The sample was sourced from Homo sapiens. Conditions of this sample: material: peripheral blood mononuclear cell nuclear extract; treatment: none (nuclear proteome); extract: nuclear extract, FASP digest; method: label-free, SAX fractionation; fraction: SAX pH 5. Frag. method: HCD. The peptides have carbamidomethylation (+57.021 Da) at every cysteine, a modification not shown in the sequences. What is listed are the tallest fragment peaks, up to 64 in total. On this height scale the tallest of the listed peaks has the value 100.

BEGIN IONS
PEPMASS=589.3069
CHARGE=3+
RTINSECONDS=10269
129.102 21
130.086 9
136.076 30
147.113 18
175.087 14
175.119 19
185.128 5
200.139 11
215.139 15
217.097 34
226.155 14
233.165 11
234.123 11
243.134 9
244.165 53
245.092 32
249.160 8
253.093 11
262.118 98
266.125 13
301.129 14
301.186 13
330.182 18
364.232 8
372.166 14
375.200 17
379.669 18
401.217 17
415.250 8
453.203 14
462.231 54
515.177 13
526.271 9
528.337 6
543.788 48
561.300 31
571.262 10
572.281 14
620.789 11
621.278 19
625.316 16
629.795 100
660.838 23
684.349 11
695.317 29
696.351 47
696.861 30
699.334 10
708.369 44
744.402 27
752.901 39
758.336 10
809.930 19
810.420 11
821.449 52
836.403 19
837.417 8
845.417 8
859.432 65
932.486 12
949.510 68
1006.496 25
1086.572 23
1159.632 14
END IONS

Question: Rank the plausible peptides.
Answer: FNLAAYHQLFVGTER (99%)

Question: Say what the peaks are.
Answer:
262.118	b2
949.510	y8
462.231	y4
821.449	y7
543.788	y9++
696.351	y12++
708.369	y6
752.901	y13++
245.092	b2-NH3
561.300	y5
136.076	imm. Y
660.838	y11++
1086.572	y9
809.930	y14++
175.119	y1
375.200	b3
625.316	y10++
372.166	AYH internal
301.129	YH internal
266.125	HQ internal
932.486	y8-NH3
234.123	a2
185.128	LA internal

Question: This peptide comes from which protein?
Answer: Actin-related protein 5 (ACTR5, Q9H9F9), residues 434 to 448.

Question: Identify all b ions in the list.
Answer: b2 and b3.